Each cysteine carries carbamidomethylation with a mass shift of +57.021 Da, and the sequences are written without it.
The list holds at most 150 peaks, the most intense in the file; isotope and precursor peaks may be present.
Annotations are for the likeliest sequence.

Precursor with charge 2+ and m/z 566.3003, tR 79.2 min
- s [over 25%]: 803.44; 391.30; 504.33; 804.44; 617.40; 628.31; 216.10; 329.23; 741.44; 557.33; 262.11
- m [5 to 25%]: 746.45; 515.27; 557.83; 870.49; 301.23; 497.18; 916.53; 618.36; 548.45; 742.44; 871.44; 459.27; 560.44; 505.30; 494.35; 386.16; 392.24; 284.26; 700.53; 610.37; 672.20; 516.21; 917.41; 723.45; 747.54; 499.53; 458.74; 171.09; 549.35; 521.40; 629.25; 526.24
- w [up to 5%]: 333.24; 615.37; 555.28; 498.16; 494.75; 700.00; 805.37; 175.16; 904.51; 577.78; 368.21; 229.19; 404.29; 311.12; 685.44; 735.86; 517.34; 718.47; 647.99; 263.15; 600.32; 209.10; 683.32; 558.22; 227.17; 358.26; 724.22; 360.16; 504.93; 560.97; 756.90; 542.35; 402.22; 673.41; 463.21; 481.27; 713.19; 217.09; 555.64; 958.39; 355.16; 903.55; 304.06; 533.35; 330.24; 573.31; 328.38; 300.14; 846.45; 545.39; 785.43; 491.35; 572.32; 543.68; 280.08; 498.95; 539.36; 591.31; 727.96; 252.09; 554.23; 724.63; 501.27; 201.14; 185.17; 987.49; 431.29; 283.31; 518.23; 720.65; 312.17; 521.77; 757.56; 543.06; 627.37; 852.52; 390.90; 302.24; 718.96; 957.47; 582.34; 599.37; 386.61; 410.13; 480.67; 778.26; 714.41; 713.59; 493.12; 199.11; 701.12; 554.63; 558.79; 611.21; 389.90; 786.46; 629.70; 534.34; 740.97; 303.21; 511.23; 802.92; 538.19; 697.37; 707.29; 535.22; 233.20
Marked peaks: [(803.44, "y7"), (391.30, "y3"), (504.33, "y4"), (804.44, "y7 iso1"), (617.40, "y5"), (628.31, "b7"), (216.10, "b3"), (329.23, "b4"), (741.44, "b8"), (557.33, "prec-H2O++"), (262.11, "y2"), (746.45, "y6"), (515.27, "b6"), (870.49, "b9"), (301.23, "a4"), (497.18, "b6-H2O"), (916.53, "y8"), (618.36, "y5 iso1"), (742.44, "b8 iso1"), (871.44, "b9 iso1"), (494.35, "y9++"), (386.16, "b5"), (392.24, "y3 iso1"), (610.37, "b7-H2O"), (516.21, "b6 iso1"), (917.41, "y8 iso1"), (723.45, "b8-H2O"), (747.54, "y6 iso1"), (629.25, "b7 iso1"), (498.16, "b6-H2O iso1"), (175.16, "y1"), (368.21, "b5-H2O"), (311.12, "b4-H2O"), (785.43, "y7-H2O"), (987.49, "y9"), (611.21, "b7-H2O iso1")]
Putative IDs:
1. SGALGEILESR (prob. 99%)
Mods: none
Theoretical neutral mass: 1130.5932 Da
Precursor error: -6.3 ppm
Intensity explained: 65%
Bonds covered: 9 of 10
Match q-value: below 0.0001
Protein's organism: Prymnesium parvum
Neutral mass: 1130.586 Da
Residues the ladder does not order: S1-G2

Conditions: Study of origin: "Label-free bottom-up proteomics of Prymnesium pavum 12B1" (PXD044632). Organism(s): Prymnesium parvum. Conditions of this sample: strain: 12B1; material: lyophilized cell pellet; extract: tryptic peptides (urea/SDS lysate). Proteins were cut into peptides with trypsin. Spectra from Orbitrap Fusion, fragmentation method CID. MS2 resolution: low (0.5 m/z tolerance).